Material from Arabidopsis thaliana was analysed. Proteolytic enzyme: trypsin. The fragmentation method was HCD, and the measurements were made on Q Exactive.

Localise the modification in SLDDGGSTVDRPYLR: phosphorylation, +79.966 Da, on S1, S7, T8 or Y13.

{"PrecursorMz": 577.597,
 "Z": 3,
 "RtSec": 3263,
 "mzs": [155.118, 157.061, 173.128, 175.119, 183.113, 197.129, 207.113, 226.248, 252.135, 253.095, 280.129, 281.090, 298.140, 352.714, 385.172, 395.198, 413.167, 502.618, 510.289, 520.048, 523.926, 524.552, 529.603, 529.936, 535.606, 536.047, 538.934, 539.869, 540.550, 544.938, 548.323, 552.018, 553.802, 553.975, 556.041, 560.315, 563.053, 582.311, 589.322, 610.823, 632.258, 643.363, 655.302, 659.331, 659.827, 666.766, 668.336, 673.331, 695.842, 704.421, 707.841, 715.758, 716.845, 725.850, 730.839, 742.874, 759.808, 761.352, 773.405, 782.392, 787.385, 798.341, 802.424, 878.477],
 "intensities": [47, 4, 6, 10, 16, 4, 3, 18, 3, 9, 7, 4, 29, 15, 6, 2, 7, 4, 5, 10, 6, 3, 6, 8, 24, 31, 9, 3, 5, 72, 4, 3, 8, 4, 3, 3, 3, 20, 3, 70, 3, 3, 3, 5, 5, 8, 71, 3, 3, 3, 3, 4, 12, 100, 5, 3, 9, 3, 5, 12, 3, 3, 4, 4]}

Result: site S1, S[+79.9663]LDDGGSTVDRPYLR. On the basis of y11^2 at 610.823, y12^2 at 668.336 and y13^2 at 725.850, the site that fits is S1, not S7. S1 accounts for y11^2 at 610.823, y12^2 at 668.336 and y13^2 at 725.850, which T8 cannot do. Ion(s) y11^2 at 610.823, y12^2 at 668.336 and y13^2 at 725.850: match for S1, no match for Y13.

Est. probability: 0.99
Interpreted peaks: y1 175.119, b2-98 183.113, a2 253.095, b2 281.090, b3-98 298.140, y5^2 352.714, b4-98 413.167, y8^2 510.289, parent-98^3 544.938, y4 548.323, y9^2 553.802, y10^2 582.311, y11^2 610.823, y12-18^2 659.331, y12-17^2 659.827, y12^2 668.336, y5 704.421, y13-18^2 716.845, y13^2 725.850, y14^2 782.392, y6-17 802.424